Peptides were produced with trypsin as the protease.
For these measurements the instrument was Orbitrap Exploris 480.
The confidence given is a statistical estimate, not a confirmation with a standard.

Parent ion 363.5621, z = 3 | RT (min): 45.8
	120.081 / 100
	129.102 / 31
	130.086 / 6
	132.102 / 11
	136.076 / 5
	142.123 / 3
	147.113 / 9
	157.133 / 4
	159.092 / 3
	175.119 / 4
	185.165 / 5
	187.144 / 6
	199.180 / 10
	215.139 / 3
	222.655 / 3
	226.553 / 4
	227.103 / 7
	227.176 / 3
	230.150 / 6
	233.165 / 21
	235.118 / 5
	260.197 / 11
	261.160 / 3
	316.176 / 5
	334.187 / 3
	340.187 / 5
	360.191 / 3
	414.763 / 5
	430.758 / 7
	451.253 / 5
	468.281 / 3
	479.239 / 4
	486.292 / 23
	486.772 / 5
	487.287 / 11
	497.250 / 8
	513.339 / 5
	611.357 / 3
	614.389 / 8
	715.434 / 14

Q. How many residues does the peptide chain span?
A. Length: 9 residues.

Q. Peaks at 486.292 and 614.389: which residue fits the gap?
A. The match is lysine (K): gap 128.097, residue mass 128.095.

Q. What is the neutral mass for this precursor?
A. It comes to 1087.664 Da, via (m/z − 1.00728) × 3.

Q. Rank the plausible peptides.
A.
- FLLTKPEIK 0.99

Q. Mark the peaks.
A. 120.081 immonium F | 129.102 y1-H2O+ | 130.086 y1-NH3+ | 147.113 y1+ | 187.144 internal LT-CO | 199.180 internal LL-CO | 215.139 internal LT | 227.103 internal PE | 227.176 internal LL | 230.150 internal TK | 233.165 a2+ | 260.197 y2+ | 261.160 b2+ | 340.187 internal PEI | 414.763 y7++ | 468.281 y4-H2O+ | 486.292 y4+ | 614.389 y5+ | 715.434 y6+